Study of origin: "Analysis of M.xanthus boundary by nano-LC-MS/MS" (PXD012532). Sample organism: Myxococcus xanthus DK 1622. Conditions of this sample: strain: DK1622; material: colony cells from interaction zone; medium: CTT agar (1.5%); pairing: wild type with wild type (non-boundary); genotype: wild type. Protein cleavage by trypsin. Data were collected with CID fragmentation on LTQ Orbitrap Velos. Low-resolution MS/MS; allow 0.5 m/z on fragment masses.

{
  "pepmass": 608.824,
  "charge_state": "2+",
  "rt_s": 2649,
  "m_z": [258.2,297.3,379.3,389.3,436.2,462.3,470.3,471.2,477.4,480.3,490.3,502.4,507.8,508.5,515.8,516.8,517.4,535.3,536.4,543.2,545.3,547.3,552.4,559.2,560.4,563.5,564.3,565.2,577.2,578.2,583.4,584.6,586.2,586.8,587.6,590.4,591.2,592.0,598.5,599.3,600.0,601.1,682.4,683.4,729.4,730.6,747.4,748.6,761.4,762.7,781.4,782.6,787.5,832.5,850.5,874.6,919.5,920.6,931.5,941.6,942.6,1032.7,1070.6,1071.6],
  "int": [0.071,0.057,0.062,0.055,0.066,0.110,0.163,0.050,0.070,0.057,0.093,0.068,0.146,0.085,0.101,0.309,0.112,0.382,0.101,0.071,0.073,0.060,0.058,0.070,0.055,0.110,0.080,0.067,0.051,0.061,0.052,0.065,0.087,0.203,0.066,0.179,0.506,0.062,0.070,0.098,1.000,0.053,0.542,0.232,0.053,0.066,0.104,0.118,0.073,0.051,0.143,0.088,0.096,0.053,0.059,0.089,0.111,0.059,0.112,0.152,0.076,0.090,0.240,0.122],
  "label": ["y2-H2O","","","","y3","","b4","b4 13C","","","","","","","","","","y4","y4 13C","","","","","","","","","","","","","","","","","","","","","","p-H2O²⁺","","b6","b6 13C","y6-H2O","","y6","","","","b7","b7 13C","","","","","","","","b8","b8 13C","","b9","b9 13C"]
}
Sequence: VTLRPDVC[Carbamidomethyl]EK
Assignment confidence: near certain
Could also be: none
Calculated monoisotopic mass: 1215.6282 Da
Bond coverage: 5 of 9
Source protein: Uncharacterized protein (MXAN_7004, Q1CWV6)
Precursor neutral mass: 1215.633 Da